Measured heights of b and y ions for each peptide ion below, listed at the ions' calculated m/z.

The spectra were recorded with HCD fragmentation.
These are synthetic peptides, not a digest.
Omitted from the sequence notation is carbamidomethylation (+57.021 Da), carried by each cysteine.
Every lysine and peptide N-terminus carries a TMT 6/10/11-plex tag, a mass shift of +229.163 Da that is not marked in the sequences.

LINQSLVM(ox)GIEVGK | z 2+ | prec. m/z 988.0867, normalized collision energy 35
1542.876, 6 (b12)
1519.835, 11 (y12)
1443.808, 10 (b11)
1405.792, 6 (y11)
1314.765, 11 (b10)
1277.734, 11 (y10)
1201.681, 6 (b9)
1190.702, 9 (y9)
1144.660, 8 (b8)
1077.618, 12 (y8)
997.624, 78 (b7)
978.549, 25 (y7)
898.556, 70 (b6)
831.514, 58 (y6)
785.472, 54 (b5)
774.492, 10 (y5)
698.440, 45 (b4)
661.408, 46 (y4)
570.381, 47 (b3)
532.366, 53 (y3)
456.338, 72 (b2)
433.297, 90 (y2)
376.276, 51 (y1)
343.254, 100 (b1)

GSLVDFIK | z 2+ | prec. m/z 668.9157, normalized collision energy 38
1050.640, 2 (y7)
963.608, 5 (y6)
961.556, 16 (b7)
850.524, 13 (y5)
848.472, 27 (b6)
751.455, 23 (y4)
701.403, 89 (b5)
636.428, 65 (y3)
586.376, 27 (b4)
489.360, 24 (y2)
487.308, 48 (b3)
376.276, 100 (y1)
374.224, 43 (b2)
287.192, 27 (b1)

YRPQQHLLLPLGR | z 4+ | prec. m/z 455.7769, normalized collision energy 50
1039.563, 6 (b6)
902.505, 42 (b5)
774.446, 31 (b4)
668.445, 6 (y6)
646.387, 17 (b3)
555.361, 14 (y5)
549.335, 11 (b2)
520.285, 33 (b6++)
451.756, 50 (b5++)
442.277, 100 (y4)
393.234, 22 (b1)
387.727, 28 (b4++)
345.224, 50 (y3)
323.697, 6 (b3++)
275.171, 8 (b2++)
232.140, 36 (y2)
221.642, 11 (y4++)
175.119, 100 (y1)

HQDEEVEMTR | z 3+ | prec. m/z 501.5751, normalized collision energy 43
1008.430, 2 (y8)
893.403, 5 (y7)
868.400, 6 (b5)
764.361, 10 (y6)
739.357, 14 (b4)
635.318, 26 (y5)
610.315, 39 (b3)
536.250, 45 (y4)
495.288, 16 (b2)
434.704, 3 (b5++)
407.207, 35 (y3)
370.182, 9 (b4++)
367.229, 100 (b1)
305.661, 67 (b3++)
276.167, 17 (y2)
248.147, 23 (b2++)
184.118, 34 (b1++)
175.119, 55 (y1)